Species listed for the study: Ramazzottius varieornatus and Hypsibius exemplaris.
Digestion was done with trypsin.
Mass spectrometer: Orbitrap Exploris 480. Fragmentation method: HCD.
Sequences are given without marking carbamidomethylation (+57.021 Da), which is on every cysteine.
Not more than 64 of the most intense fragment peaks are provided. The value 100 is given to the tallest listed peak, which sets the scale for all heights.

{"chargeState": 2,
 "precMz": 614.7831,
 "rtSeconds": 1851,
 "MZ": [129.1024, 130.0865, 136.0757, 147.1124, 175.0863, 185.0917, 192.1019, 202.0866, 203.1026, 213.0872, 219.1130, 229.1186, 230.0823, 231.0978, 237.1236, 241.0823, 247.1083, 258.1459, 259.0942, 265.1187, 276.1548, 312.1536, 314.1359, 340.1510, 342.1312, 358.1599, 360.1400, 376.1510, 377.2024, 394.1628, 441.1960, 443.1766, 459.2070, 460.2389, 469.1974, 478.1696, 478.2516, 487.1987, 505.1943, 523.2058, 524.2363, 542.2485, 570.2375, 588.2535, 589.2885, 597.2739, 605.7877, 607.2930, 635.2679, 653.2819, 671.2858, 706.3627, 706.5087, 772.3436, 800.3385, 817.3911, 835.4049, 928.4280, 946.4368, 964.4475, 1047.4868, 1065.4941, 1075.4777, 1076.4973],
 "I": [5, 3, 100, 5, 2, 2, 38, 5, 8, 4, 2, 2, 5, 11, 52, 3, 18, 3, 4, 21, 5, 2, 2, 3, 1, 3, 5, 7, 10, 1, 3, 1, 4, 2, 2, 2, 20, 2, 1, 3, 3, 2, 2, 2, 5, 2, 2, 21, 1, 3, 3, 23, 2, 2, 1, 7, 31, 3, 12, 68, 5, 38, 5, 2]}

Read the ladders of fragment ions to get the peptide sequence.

Precursor at m/z 614.7831 and 2+, hence neutral mass 1227.552 Da.

Series: y; read from: C-terminus; start: water plus a proton (19.018):
y1 147.1124: +128.0946 = K
y2 276.1548: +129.0424 = E
y3 377.2024: +101.0476 = T
y4 478.2516: +101.0492 = T
y5 607.2930: +129.0414 = E
y6 706.3627: +99.0697 = V
y7 835.4049: +129.0422 = E
y8 964.4475: +129.0426 = E
y9 1065.4941: +101.0466 = T
What is left from the last y ion to MH+: 163.06 = Y

The b series goes from the N-terminus, and its starting value is a proton (1.007):
b2 265.1187: +264.1114 = a mass that would fit T + Y
b3 394.1628: +129.0441 = E
b4 523.2058: +129.0430 = E

It matches YTEEVETTEK, which is 1227.551 Da by calculation.

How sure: near certain, 99%
Fragment matches: y1-H2O (129.1024); y1-NH3 (130.0865); imm. Y (136.0757); y1 (147.1124); internal TT-H2O (185.0917); internal TT (203.1026); internal TE-H2O (213.0872); internal EV (229.1186); internal TE (231.0978); a2 (237.1236); internal EE-H2O (241.0823); b2-H2O (247.1083); y2-H2O (258.1459); internal EE (259.0942); b2 (265.1187); y2 (276.1548); internal EEV-H2O (340.1510); internal TEE-H2O (342.1312); internal EEV (358.1599); internal TEE (360.1400); b3-H2O (376.1510); y3 (377.2024); b3 (394.1628); internal TEEV (459.2070); y4-H2O (460.2389); y4 (478.2516); b4-H2O (505.1943); b4 (523.2058); y5-H2O (589.2885); y5 (607.2930); y6 (706.3627); y7-H2O (817.3911); y7 (835.4049); y8-H2O (946.4368); y8 (964.4475); y9-H2O (1047.4868); y9 (1065.4941)